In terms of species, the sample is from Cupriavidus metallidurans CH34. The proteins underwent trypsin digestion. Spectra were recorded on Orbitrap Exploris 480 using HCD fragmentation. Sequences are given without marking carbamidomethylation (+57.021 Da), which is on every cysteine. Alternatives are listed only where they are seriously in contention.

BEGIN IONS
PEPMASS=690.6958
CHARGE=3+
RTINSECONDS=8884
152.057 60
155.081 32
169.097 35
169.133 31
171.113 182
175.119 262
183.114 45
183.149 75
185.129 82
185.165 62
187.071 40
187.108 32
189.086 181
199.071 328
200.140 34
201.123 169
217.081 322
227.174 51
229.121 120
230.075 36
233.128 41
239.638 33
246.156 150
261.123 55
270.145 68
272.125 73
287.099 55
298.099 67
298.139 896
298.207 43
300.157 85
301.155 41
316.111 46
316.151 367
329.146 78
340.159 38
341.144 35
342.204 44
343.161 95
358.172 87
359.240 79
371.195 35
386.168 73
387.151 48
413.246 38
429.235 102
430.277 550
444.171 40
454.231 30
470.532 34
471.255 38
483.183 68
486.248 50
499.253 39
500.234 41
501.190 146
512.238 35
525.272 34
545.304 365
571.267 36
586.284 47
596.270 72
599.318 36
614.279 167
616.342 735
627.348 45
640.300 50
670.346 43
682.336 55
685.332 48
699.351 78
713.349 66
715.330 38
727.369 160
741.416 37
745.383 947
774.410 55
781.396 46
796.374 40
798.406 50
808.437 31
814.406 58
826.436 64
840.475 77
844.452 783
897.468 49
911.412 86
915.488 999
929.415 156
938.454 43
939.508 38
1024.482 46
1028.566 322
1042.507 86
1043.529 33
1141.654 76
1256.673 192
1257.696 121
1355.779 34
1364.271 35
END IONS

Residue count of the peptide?
21 residues in total.

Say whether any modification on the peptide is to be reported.
None.

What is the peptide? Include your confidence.
DTVLGGDGVDLLAVEADALAR
Confidence: 0.99
Lower-ranked matches: none

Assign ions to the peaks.
  915.488 y9
  745.383 y7
  298.139 b3-18
  844.452 y8
  616.342 y6
  430.277 y4
  316.151 b3
  545.304 y5
  199.071 b2-18
  217.081 b2
  1028.566 y10
  175.119 y1
  1256.673 y12
  171.113 internal LG
  189.086 a2
  201.123 internal TV
  727.369 y7-18
  929.415 b10
  246.156 y2
  429.235 b4
  343.161 internal LGGD
  911.412 b10-18
  1042.507 b11
  300.157 y6-17^2+
  185.129 internal LA
  359.240 y3
  329.146 internal GDGV
  1141.654 y11
  272.125 internal DGV
  826.436 y8-18
  287.099 internal GGDG
  227.174 internal LL
  640.300 b7-18
  897.468 y9-18
  387.151 internal DGVD
  1024.482 b11-18
  316.111 internal EAD
  183.114 internal TV-18
  342.204 internal DLL
  187.071 internal AD
  796.374 b9-18
  715.330 b8
  413.246 y4-17
  599.318 y6-17
  230.075 internal GGD
  371.195 internal AVEA
  525.272 b6-18